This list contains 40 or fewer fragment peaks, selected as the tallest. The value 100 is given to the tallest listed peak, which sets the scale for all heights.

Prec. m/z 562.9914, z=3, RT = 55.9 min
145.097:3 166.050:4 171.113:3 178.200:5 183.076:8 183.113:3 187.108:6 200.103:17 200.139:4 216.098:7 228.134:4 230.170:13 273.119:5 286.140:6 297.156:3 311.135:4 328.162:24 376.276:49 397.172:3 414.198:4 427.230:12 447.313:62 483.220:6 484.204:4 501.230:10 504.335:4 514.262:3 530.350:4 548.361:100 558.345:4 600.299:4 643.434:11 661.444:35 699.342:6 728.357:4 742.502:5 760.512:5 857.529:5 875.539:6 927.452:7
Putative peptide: AQQVSQGLDVLTAK[TMT6plex] [0.99]
Modified residues: a TMT 6/10/11-plex tag on K14
Molecular formula: C70[13C]4H128N19[15N]O24
Monoisotopic mass: 1685.9515 Da
Intensity explained: 88%
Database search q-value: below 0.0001
From protein: Vinculin (Vcl, Q64727)
Residues: 353-366
Protein's organism: Mus musculus
Precursor neutral mass: 1685.952 Da
Residues whose order the peaks leave open: A1-Q2, Q6-G7
Fragment annotation:
y3 548.361
y2 447.313
y1 376.276
y4 661.444
b3 328.162
b2 200.103
tag ion 230.170
b4 427.230
y4-H2O 643.434
b2-NH3 183.076
internal SQ 216.098
b9 927.452
b7 699.342
y6 875.539
internal GLD 286.140
internal VS 187.108
internal SQG 273.119
y5 760.512
y6-H2O 857.529
y5-H2O 742.502
internal QV-CO 200.139
y3-H2O 530.350
b3-NH3 311.135
internal QV 228.134
internal QGLD 414.198
b5 514.262
internal GL 171.113

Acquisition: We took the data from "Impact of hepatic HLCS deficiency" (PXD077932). Origin (species): Mus musculus. Proteins were cut into peptides with trypsin. The instrument was Orbitrap Fusion Lumos, and the fragmentation method was HCD.